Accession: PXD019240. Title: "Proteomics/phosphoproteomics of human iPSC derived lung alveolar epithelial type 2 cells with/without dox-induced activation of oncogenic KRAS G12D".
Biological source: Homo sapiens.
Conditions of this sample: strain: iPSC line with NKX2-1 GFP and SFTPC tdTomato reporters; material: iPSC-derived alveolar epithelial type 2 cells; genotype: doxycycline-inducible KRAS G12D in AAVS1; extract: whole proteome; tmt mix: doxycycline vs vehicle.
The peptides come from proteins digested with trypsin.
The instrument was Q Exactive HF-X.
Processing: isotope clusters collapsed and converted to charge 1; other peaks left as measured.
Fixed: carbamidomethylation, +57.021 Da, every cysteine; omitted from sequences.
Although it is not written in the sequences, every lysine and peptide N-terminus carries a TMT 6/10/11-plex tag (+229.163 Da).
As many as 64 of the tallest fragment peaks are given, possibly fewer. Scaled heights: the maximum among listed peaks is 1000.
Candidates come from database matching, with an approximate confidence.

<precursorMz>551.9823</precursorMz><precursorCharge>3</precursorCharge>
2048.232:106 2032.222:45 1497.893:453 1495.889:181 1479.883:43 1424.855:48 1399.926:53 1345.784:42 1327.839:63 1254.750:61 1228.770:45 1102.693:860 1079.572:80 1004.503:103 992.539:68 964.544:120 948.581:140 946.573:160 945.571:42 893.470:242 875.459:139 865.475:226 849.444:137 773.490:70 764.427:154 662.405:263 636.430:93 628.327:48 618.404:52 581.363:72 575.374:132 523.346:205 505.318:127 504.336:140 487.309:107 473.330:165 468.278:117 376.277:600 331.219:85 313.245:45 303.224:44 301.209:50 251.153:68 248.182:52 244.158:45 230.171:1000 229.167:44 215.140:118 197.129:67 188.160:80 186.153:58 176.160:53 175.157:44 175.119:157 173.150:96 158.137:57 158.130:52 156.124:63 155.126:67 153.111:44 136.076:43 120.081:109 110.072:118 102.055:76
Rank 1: RDGSFTVSAQK - 99%
Modified residues: only the fixed ones | Backbone bonds with an ion: 6 of 10 | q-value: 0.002 | Observed mass: 1652.925 Da | Cleavage: one end was not made by the enzyme | Residues the ladder does not order: R1-D2, G3-T6
What each peak is:
120.081,immonium F
230.171,cleaved tag
244.158,y2-17^2+
251.153,b2^2+
376.277,y1
487.309,y2-17
504.336,y2
575.374,y3
628.327,b4-17
662.405,y4
865.475,a6
875.459,b6-18
893.470,b6
964.544,a7
992.539,b7
1079.572,b8